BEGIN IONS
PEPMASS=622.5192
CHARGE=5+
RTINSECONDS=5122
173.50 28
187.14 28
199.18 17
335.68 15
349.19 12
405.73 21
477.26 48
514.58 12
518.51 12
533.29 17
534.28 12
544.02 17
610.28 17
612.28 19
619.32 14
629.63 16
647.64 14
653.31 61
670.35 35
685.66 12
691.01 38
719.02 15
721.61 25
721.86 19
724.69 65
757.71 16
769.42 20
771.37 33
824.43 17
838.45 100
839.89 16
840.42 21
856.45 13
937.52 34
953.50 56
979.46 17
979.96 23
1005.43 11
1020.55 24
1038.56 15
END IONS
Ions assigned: 533.29: y5, 670.35: y6 +H, 335.68: y6++, 769.42: y7 +V, 856.45: y8 +S, 953.50: y9 +P, 477.26: y9++, 771.37: y14++, 514.58: y14+++, 839.89: y15++ +H, 629.63: y17+++ +AH, 979.46: y18++ +A, 653.31: y18+++, 691.01: y19+++ +L, 724.69: y20+++ +T, 757.71: y21+++ +V, 612.28: b5, 838.45: b7 +LL, 937.52: b8 +V, 1038.56: b9 +T, 1020.55: b9-H2O, 199.18: a2, 979.96: y18++ 13C
Candidate peptides: {"LLSHC[Carboxymethyl]LLVTLAAHHPDDFNPSVHASLDK": "99%"}
Mods: carboxymethylation on C5 | Elemental formula: C138H214N38O42S | Monoisotopic mass: 3107.5499 Da | Mass error: +3.1 ppm | Bonds covered: 13 of 27 | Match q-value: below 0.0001

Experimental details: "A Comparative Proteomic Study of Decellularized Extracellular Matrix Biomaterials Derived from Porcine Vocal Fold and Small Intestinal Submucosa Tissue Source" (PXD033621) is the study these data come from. Species: Sus scrofa. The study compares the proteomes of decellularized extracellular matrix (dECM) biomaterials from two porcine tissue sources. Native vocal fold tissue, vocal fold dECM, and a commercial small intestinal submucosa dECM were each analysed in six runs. Sample conditions: material: vocal fold; treatment: native (not decellularized). The peptides come from proteins digested with trypsin. MS instrument: Orbitrap Fusion.